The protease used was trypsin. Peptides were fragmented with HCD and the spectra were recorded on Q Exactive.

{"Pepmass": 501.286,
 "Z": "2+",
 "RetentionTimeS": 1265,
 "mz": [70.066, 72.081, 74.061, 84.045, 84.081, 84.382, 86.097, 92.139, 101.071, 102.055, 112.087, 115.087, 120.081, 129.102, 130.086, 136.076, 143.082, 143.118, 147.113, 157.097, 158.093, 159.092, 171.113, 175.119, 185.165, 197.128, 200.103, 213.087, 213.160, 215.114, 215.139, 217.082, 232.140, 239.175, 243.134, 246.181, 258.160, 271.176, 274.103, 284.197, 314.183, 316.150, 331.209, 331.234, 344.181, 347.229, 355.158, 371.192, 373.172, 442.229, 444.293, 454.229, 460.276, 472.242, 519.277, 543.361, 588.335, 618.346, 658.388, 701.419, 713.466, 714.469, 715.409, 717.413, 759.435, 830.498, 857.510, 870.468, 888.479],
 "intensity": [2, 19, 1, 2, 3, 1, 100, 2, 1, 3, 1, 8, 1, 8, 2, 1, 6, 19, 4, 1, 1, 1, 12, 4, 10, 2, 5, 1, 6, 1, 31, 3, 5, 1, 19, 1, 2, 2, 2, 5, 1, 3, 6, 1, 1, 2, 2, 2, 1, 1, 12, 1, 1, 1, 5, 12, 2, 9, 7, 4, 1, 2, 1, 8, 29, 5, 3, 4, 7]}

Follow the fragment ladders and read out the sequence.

The 2+ precursor at m/z 501.286 corresponds to a neutral mass of 1000.557 Da.

y ions read from the C-terminal end; the starting point is water plus a proton (19.018):
y1 175.119: +156.101 = R
y2 232.140: +57.021 = G
y3 331.209: +99.069 = V
y4 444.293: +113.084 = L/I
y5 543.361: +99.068 = V
y6 658.388: +115.027 = maybe D
y7 759.435: +101.047 = T
y8 888.479: +129.044 = E
The last y ion falls 113.09 short of MH+, which corresponds to L/I

b ions: N-terminus first, starting mass one proton (1.007):
b2 243.134: +242.127 = a gap that may be E + L/I, or K + N (this step gives no order)
b3 344.181: +101.047 = T

These singly charged ions give only part of the sequence: LET[gap 115.027]VLVGR. Mass does not tell L from I, so L stands for either.

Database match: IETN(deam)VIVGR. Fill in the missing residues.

115.027: N(deam), 115.027 by calculation
The peptide's calculated mass is 1000.555 Da.

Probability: 99%
Marked peaks: y1 at 175.12 | y2 at 232.14 | y3 at 331.21 | y4 at 444.29 | y5 at 543.36 | y6 at 658.39 | y7 at 759.44 | y8 at 888.48 | b2 at 243.13 | b3 at 344.18 | y1-NH3 at 158.09 | y2-NH3 at 215.11 | y3-NH3 at 314.18 | y8-H2O at 870.47 | a2 at 215.14 | internal VG-CO at 129.10 | internal VG at 157.10 | internal VI-CO at 185.17 | internal VI at 213.16 | internal TN(deam) at 217.08 | internal TN(deam)V at 316.15 | immonium V at 72.08 | immonium T at 74.06 | immonium E-H2O at 84.05 | immonium L/I at 86.10 | immonium E at 102.06 | immonium R-NH3 at 112.09